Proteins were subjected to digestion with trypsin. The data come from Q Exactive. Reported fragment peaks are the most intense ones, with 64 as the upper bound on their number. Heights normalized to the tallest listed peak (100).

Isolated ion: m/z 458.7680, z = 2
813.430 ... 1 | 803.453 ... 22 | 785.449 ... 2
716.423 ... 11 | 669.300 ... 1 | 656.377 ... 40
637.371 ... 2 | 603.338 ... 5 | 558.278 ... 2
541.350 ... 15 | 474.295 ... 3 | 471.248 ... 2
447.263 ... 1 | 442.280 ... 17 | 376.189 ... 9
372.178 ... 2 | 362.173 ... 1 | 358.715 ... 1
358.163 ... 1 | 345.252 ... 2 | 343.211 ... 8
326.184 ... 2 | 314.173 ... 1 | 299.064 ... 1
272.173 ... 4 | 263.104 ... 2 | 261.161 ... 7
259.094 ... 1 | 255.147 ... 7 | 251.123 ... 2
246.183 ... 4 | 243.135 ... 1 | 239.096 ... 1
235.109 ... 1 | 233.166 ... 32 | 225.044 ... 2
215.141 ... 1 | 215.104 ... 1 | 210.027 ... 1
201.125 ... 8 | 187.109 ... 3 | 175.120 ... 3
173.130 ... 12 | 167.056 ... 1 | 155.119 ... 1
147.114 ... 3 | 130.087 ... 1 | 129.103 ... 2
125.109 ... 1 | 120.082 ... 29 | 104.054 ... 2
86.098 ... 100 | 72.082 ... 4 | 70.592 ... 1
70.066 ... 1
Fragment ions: 175.120 y1, 272.173 y2, 343.211 y3, 442.280 y4, 541.350 y5, 656.377 y6, 803.453 y7, 261.161 b2, 376.189 b3, 255.147 y2-17, 326.184 y3-17, 233.166 a2, 187.109 int. DV-28, 215.104 int. DV, 235.109 int. FD-28, 263.104 int. FD, 314.173 int. DVV, 362.173 int. FDV, 70.066 immonium P, 72.082 immonium V, 86.098 immonium L/I, 120.082 immonium F
Rank 1: LFDVVAPR [99%]
Formula: C43H69N11O11
Error: +4.0 ppm
Measured neutral mass: 915.521 Da
Stretches of unproven order: none
Probably co-isolated: LSLEEVVK, charge 2, m/z 458.77; its peaks: 147.114 y1, 201.125 b2, 246.183 y2, 345.252 y3, 474.295 y4, 603.338 y5, 716.423 y6